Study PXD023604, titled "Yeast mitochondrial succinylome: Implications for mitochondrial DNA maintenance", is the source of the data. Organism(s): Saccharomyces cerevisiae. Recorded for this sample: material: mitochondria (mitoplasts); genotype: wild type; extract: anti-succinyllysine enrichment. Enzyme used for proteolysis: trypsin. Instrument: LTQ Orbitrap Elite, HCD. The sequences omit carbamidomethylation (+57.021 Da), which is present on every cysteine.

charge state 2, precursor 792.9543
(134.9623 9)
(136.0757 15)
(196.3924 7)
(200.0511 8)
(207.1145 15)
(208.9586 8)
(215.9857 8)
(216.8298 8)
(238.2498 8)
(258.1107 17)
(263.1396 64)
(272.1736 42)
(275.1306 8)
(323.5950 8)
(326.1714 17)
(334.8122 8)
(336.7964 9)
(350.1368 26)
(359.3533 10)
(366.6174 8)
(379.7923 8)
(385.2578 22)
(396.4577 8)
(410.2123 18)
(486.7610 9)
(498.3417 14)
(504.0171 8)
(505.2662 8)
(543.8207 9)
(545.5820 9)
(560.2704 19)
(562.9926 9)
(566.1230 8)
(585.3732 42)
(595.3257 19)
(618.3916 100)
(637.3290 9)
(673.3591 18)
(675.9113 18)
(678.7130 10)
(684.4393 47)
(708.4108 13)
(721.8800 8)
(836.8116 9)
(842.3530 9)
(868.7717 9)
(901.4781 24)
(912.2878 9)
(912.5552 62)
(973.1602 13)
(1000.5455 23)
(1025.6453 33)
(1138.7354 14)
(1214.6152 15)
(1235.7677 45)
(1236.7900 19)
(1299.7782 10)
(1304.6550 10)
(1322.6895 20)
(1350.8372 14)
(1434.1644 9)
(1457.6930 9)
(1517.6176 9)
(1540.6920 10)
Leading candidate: YADPLLK(succ)VSIIPR (prob. 99%)
Molecular formula: C74H121N17O21 | Calculated mass: 1583.8923 Da | Precursor mass error: +1.1 ppm | Cleavages seen: 10 of 12 | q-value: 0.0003 | Precursor neutral mass: 1583.894 Da
Fragment matches:
  272.1736 y2
  385.2578 y3
  498.3417 y4
  585.3732 y5
  684.4393 y6
  912.5552 y7
  1025.6453 y8
  1138.7354 y9
  1235.7677 y10
  618.3916 y10++
  675.9113 y11++
  350.1368 b3
  560.2704 b5
  673.3591 b6
  901.4781 b7
  1000.5455 b8
  207.1145 a2
  326.1714 int(DPL)
  136.0757 imm Y